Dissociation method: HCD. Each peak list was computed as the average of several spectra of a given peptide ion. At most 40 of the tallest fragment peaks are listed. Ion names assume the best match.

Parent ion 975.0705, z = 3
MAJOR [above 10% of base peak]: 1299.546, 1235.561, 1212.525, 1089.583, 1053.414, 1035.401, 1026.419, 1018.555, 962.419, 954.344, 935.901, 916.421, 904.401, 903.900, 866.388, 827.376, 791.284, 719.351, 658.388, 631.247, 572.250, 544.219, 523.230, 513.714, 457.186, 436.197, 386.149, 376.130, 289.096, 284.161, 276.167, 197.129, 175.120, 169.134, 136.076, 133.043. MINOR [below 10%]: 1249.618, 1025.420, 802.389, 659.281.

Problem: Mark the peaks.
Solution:
175.120 y1
276.167 y2
436.197 y3
523.230 y4
719.351 y6
866.388 y7
1026.419 y8
513.714 y8^2
1212.525 y10
1299.546 y11
935.901 y16^2
544.219 b5
631.247 b6
791.284 b7
954.344 b8
1053.414 b9
802.389 y7-CH4SO
962.419 y8-CH4SO
1235.561 y11-CH4SO
903.900 y16-CH4SO^2
1035.401 b9-H2O
1025.420 a9
169.134 int. VP-CO
197.129 int. VP
284.161 int. PVS
289.096 int. C(cam)Q
376.130 int. SC(cam)Q
386.149 int. PC(cam)Q
457.186 int. PC(cam)QA
572.250 int. PVSC(cam)Q
659.281 int. PVSC(cam)QS
133.043 Imm-C(cam)
136.076 Imm-Y
904.401 y16-CH4SO^2 13C

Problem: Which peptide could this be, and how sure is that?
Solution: SPC(cam)QASC(cam)YVPVSC(cam)QSSVC(cam)M(ox)PVSC(cam)TR
How sure: 99%
Could also be: -

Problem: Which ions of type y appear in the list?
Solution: y1, y2, y3, y4, y6, y7, y8, y10, y11 and y16.

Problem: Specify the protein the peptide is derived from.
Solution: Keratin-associated protein 12-3 (KRTAP12-3, P60328), residues 18 to 42.

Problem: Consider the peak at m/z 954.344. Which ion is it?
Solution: m/z 954.344 is identified as b8, representing the first 8 residues (SPCQASCY), charge 1+.